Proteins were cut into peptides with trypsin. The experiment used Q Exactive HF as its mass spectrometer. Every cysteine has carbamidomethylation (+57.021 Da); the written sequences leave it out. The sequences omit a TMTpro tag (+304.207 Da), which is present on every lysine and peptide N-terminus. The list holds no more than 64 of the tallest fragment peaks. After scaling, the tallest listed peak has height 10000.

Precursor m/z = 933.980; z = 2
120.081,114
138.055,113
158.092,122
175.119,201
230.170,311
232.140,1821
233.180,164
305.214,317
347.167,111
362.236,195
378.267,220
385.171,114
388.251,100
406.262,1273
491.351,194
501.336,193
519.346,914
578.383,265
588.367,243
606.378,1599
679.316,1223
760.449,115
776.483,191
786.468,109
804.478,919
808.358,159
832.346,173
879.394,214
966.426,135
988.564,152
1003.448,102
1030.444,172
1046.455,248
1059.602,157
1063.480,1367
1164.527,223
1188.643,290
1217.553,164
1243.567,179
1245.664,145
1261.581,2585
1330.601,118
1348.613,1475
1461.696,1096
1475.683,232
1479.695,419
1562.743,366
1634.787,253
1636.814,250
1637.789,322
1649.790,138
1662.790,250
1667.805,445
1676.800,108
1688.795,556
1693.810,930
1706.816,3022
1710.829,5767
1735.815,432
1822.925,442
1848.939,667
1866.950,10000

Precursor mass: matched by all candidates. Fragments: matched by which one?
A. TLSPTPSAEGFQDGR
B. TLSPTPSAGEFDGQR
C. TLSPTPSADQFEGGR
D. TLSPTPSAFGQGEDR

A, TLSPTPSAEGFQDGR.

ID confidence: confident, 99%
Identified fragments: 175.119 (y1); 232.140 (y2); 347.167 (y3); 679.316 (y6); 808.358 (y7); 879.394 (y8); 966.426 (y9); 1063.480 (y10); 1164.527 (y11); 1261.581 (y12); 1348.613 (y13); 1461.696 (y14); 406.262 (b1); 519.346 (b2); 606.378 (b3); 804.478 (b5); 988.564 (b7); 1059.602 (b8); 1188.643 (b9); 1245.664 (b10); 158.092 (y1-NH3); 1046.455 (y10-NH3); 1243.567 (y12-H2O); 1330.601 (y13-H2O); 501.336 (b2-H2O); 588.367 (b3-H2O); 786.468 (b5-H2O); 378.267 (a1); 491.351 (a2); 578.383 (a3); 776.483 (a5); 1866.950 (prec); 385.171 (internal-PSAE); 120.081 (imm F); 305.214 (cleaved tag)